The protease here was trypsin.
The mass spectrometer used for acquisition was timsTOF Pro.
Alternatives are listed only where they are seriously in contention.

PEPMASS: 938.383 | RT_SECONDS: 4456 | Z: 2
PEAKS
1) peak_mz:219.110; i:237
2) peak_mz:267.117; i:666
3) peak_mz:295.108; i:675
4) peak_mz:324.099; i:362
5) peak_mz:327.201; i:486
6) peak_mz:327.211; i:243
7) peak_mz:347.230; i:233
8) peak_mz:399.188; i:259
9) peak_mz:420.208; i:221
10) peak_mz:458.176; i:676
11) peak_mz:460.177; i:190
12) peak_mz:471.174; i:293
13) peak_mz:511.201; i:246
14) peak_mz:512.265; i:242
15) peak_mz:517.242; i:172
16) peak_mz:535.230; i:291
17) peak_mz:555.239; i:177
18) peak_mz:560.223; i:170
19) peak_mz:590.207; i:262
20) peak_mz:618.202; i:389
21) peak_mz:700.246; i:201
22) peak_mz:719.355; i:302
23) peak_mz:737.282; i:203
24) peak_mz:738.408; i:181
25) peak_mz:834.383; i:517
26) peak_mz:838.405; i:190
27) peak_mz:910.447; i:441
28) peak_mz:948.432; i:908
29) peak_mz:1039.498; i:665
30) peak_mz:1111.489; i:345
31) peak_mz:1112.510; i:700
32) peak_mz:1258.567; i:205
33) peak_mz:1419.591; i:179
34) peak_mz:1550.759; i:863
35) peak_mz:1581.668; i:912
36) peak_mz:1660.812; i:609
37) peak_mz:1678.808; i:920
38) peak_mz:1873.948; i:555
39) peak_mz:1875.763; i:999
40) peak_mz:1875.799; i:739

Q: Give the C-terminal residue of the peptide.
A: Lysine (K)

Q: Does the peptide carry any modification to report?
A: Modified: yes (carbamidomethylation on C4).

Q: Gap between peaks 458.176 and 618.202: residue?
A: The gap is 160.026, which matches cysteine (C) with carbamidomethylation, residue mass 160.031.

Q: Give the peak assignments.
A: 1875.76: precursor | 1581.67: y13 | 948.43: y9 | 458.18: b3 | 295.11: b2 | 267.12: a2 | 834.38: y8 | 618.20: b4 | 1111.49: y10 | 719.36: y7 | 535.23: y5 | 590.21: a4 | 420.21: y4 | 1258.57: y11

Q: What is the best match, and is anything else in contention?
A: YMYC(cam)FYNDALDGESK (0.99)

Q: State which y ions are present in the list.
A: y4, y5, y7, y8, y9, y10, y11 and y13.

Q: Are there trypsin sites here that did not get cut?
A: The peptide contains none.